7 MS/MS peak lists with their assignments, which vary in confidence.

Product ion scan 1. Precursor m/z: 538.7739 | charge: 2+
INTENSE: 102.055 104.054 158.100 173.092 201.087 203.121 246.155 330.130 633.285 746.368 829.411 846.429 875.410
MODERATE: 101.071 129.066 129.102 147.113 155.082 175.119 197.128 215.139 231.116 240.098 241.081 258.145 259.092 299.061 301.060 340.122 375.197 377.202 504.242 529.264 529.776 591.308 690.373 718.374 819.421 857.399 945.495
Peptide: MVQNNLTEK (very likely, 90%)
Molecular formula: C44H77N13O16S; Monoisotopic mass: 1075.5332 Da
Fragment assignments: 147.113: y(1) | 377.202: y(3) | 718.374: y(6) | 846.429: y(7) | 945.495: y(8) | 231.116: b(2) | 129.102: y(1)-H2O | 258.145: y(2)-H2O | 829.411: y(7)-NH3 | 203.121: a(2) | 529.776: precursor-H2O++ | 101.071: Q immonium | 102.055: E immonium | 104.054: M immonium

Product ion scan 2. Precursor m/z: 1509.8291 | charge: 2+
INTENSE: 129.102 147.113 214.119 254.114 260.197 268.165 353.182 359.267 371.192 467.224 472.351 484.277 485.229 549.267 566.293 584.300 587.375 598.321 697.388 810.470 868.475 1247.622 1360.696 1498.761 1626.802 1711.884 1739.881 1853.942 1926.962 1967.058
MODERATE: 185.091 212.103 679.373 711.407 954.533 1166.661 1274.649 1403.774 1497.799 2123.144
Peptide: VNPSSVILSGVLLLEHLGW(diox)NEAADLVIK (likely, 80%)
Fragment assignments: 147.113: y(1) | 260.197: y(2) | 359.267: y(3) | 472.351: y(4) | 587.375: y(5) | 1247.622: y(11) | 1360.696: y(12) | 1497.799: y(13) | 1626.802: y(14) | 1739.881: y(15) | 214.119: b(2) | 485.229: b(5) | 584.300: b(6) | 697.388: b(7) | 810.470: b(8) | 954.533: b(10) | 1166.661: b(12) | 129.102: y(1)-H2O | 467.224: b(5)-H2O | 566.293: b(6)-H2O | 679.373: b(7)-H2O | 185.091: int PS | 212.103: int NP | 371.192: int PSSV | 484.277: int PSSVI

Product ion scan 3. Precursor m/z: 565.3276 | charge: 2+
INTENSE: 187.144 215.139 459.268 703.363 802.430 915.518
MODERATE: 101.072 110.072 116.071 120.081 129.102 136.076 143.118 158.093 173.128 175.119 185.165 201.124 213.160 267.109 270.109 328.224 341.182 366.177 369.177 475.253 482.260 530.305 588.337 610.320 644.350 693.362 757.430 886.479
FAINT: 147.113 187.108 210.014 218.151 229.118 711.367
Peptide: no confident match

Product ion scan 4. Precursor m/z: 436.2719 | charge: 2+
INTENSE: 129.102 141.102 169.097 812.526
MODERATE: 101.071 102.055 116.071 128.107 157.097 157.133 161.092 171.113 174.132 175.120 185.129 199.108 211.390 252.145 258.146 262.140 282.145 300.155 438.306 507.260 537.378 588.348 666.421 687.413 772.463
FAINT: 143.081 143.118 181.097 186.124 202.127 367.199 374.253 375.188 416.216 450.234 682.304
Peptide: IAVAE(me)ARK (long shot, 35%)
Fragment assignments: 374.253: y(3) | 588.348: y(5) | 687.413: y(6) | 185.129: b(2) | 129.102: y(1)-H2O | 157.133: a(2)

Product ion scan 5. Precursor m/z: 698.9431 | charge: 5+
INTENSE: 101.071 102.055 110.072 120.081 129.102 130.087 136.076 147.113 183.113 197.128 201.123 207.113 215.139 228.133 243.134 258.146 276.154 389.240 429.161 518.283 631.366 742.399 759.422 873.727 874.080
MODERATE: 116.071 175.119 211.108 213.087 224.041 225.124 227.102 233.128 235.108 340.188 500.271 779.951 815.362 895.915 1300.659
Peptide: no peptide assigned

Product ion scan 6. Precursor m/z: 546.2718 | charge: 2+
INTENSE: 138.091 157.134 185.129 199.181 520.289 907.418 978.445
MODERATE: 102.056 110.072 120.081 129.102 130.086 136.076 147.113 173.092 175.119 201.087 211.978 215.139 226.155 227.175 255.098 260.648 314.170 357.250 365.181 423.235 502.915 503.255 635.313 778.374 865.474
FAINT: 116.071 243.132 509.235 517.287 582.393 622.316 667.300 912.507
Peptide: LAEE(me)DPTFR (very likely, 90%)
Molecular formula: C48H74N12O17; Monoisotopic mass: 1090.5295 Da
Fragment assignments: 175.119: y(1) | 423.235: y(3) | 520.289: y(4) | 260.648: y(4)++ | 635.313: y(5) | 778.374: y(6) | 907.418: y(7) | 978.445: y(8) | 185.129: b(2) | 314.170: b(3) | 503.255: y(4)-NH3 | 157.134: a(2) | 173.092: int AE-CO | 201.087: int AE | 102.056: E immonium | 120.081: F immonium

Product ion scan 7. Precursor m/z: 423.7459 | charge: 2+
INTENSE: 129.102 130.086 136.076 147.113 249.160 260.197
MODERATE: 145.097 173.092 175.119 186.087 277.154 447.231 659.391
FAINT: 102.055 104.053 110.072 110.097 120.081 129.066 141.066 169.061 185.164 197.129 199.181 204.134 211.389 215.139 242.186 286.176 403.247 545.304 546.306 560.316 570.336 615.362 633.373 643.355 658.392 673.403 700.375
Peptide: FRVPE(me)GK (likely, 80%) / FR(me)VPEGK (long shot, 5%)
Fragment assignments (best match): 147.113: y(1) | 204.134: y(2) | 403.247: b(3) | 643.355: b(5) | 700.375: b(6) | 129.102: y(1)-H2O | 130.086: y(1)-NH3 | 615.362: a(5) | 120.081: F immonium

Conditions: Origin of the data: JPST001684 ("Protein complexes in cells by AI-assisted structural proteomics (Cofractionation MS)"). This one is from Bacillus subtilis subsp. subtilis str. 168. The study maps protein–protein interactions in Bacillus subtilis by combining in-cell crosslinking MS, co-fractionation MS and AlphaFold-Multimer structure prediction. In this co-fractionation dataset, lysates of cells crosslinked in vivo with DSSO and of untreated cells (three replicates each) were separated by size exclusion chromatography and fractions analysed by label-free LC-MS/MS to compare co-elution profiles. The protease here was trypsin. Mass spectrometer: Q Exactive.